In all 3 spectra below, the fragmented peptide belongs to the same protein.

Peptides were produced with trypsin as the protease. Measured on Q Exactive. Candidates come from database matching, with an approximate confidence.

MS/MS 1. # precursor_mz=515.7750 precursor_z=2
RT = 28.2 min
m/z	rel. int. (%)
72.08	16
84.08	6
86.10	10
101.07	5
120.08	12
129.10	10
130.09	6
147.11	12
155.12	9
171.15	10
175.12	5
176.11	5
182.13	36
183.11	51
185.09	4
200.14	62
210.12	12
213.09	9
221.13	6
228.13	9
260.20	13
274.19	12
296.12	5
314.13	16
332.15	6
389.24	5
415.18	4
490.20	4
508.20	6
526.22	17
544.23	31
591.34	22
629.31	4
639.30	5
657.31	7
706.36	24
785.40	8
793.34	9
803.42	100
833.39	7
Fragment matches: y1 +K at 147.11; y2 +I at 260.20; y3 +E at 389.24; y5 +TT at 591.34; y6 +D at 706.36; y7 +P at 803.42; b2 +QV at 228.13; y1-H2O at 129.10; y1-NH3 at 130.09; y7-H2O at 785.40; b2-H2O at 210.12; a1 at 101.07; a2 at 200.14; int PD-CO at 185.09; int PD at 213.09; int PDT-H2O at 296.12; int PDT at 314.13; int TTE at 332.15; int PDTT at 415.18; int PDTTE at 544.23; int PDTTEI at 657.31; immonium V at 72.08; immonium K-NH3 at 84.08; immonium L/I at 86.10
Assignment: QVPDTTEIK
Confidence in the match: 99%
Also possible: none

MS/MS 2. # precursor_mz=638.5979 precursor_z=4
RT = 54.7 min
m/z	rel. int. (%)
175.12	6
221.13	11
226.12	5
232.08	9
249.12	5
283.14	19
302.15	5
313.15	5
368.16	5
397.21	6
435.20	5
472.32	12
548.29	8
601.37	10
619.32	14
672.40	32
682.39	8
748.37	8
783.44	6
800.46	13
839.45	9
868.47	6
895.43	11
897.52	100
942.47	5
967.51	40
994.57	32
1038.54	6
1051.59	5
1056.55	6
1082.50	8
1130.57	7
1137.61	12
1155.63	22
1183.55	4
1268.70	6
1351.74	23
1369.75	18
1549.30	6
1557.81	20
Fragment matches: y1 +R at 175.12; y4 +AIL at 472.32; y5 +E at 601.37; y6 +A at 672.40; y7 +Q at 800.46; y8 +P at 897.52; y9 +P at 994.57; y10 +G at 1051.59; b10 at 1056.55; b11 +V at 1155.63; b12 +I at 1268.70; b13 +T at 1369.75; b15 +MG at 1557.81; y7-NH3 at 783.44; b10-H2O at 1038.54; b11-H2O at 1137.61; b13-H2O at 1351.74; int PQ at 226.12
Assignment: LKDAYGAHVTVITMGPPQAEAILR
Confidence in the match: 99%
Also possible: none
Probably mixed in: AC[Carbamidomethyl]VPSGASTGEFEALEMR, charge 3, m/z 637.96; its peaks: b2 at 232.08; y3 at 435.20; y4 at 548.29; y5 at 619.32; y6 at 748.37; y7 at 895.43

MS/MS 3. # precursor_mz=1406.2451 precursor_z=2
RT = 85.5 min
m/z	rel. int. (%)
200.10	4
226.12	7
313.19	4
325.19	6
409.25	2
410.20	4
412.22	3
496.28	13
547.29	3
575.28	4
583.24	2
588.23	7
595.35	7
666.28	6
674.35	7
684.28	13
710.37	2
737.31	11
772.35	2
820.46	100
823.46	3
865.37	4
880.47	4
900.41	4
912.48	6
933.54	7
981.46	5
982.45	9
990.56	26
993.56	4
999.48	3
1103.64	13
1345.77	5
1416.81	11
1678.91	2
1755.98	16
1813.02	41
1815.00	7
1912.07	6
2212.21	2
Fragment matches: y3 +YVK at 409.25; y4 +S at 496.28; y5 +V at 595.35; y7 +PQ at 820.46; y8 +L at 933.54; y9 +G at 990.56; y10 +L at 1103.64; y12 +EL at 1345.77; y13 +A at 1416.81; y17 at 1813.02; y18 +V at 1912.07; y21 +TAQ at 2212.21; b2 +QA at 200.10; b3 +I at 313.19; b8 at 772.35; b9 +Q at 900.41; b10 +V at 999.48; b4-H2O at 410.20; b6-NH3 at 583.24; b7-NH3 at 684.28; b10-H2O at 981.46; b10-NH3 at 982.45; int PQ at 226.12; int PQV at 325.19; int PQVS at 412.22; int PQVSY at 575.28; int PQVSYV at 674.35
Assignment: QAIDGDTAQVGPEIAELLGLPQVSYVK
Confidence in the match: 99%
Also possible: none

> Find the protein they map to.
Electron transfer flavoprotein subunit beta (etfB, A0A0B7GYW9, Treponema phagedenis).

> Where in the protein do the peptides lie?
QVPDTTEIK (9-17), LKDAYGAHVTVITMGPPQAEAILR (48-71), QAIDGDTAQVGPEIAELLGLPQVSYVK (118-144).

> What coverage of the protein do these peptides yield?
23% coverage, from 60 of 261 residues.